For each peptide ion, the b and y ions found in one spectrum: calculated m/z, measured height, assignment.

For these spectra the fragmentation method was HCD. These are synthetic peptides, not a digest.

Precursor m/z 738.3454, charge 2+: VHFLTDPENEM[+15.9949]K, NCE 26
(147.11, 150) [y1] (237.13, 999) [b2] (294.15, 190) [y2] (384.20, 490) [b3] (497.29, 100) [b4] (537.23, 70) [y4]
(688.81, 400) [y11++] (713.36, 290) [b6] (763.33, 450) [y6] (878.36, 140) [y7] (979.40, 220) [y8] (1092.49, 280) [y9]
(1182.54, 80) [b10] (1239.56, 549) [y10]

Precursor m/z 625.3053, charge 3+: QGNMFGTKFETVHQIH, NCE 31
(156.08, 999) [y1] (186.09, 90) [b2] (267.64, 140) [y4++] (269.16, 220) [y2] (300.13, 110) [b3] (317.18, 30) [y5++]
(367.70, 50) [y6++] (397.22, 120) [y3] (431.17, 20) [b4] (432.22, 20) [y7++] (505.76, 60) [y8++] (534.28, 270) [y4]
(569.80, 80) [y9++] (633.35, 70) [y5] (648.84, 270) [y11++] (722.37, 230) [y12++] (734.39, 130) [y6] (739.35, 60) [b13++]
(787.89, 50) [y13++] (844.91, 30) [y14++] (863.44, 90) [y7] (873.43, 40) [y15++] (1010.51, 100) [y8]

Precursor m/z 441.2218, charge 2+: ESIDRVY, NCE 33
(182.08, 330) [y1] (217.08, 30) [b2] (281.15, 30) [y2] (333.18, 20) [y5++] (437.25, 300) [y3] (552.28, 999) [y4]
(601.29, 30) [b5] (665.36, 360) [y5] (700.36, 20) [b6] (752.39, 140) [y6]

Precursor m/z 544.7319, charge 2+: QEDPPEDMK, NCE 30
(147.11, 170) [y1] (258.11, 70) [b2] (278.15, 390) [y2] (310.14, 20) [y5++] (358.67, 410) [y6++] (373.14, 40) [b3]
(393.18, 90) [y3] (416.18, 30) [y7++] (522.22, 60) [y4] (619.28, 480) [y5] (716.33, 999) [y6] (831.36, 110) [y7]
(960.40, 20) [y8]

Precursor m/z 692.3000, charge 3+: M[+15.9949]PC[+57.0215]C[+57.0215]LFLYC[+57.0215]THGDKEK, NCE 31
(147.11, 531) [y1] (245.10, 170) [b2] (276.16, 64) [y2] (357.18, 191) [y6++] (404.25, 340) [y3] (405.13, 85) [b3]
(407.71, 64) [y7++] (487.72, 340) [y8++] (569.25, 510) [y9++] (576.30, 468) [y5] (625.80, 595) [y10++] (678.24, 191) [b5]
(699.33, 999) [y11++] (713.36, 425) [y6] (755.87, 425) [y12++] (814.41, 361) [y7] (825.31, 213) [b6] (835.89, 553) [y13++]
(915.90, 383) [y14++] (938.39, 255) [b7] (964.43, 489) [y15++] (974.44, 680) [y8] (1137.50, 489) [y9] (1250.58, 234) [y10]

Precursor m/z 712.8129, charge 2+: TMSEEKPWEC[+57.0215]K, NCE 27
(147.11, 140) [y1] (233.10, 420) [b2] (307.14, 569) [y2] (320.13, 120) [b3] (436.19, 80) [y3] (449.17, 90) [b4]
(488.73, 40) [y7++] (553.25, 70) [y8++] (578.21, 140) [b5] (596.77, 999) [y9++] (622.27, 70) [y4] (662.29, 280) [y10++]
(706.31, 60) [b6] (719.32, 989) [y5] (803.36, 20) [b7] (847.41, 310) [y6] (976.46, 240) [y7] (989.44, 60) [b8]
(1105.50, 150) [y8] (1118.48, 210) [b9] (1192.53, 839) [y9] (1278.51, 70) [b10] (1323.57, 20) [y10]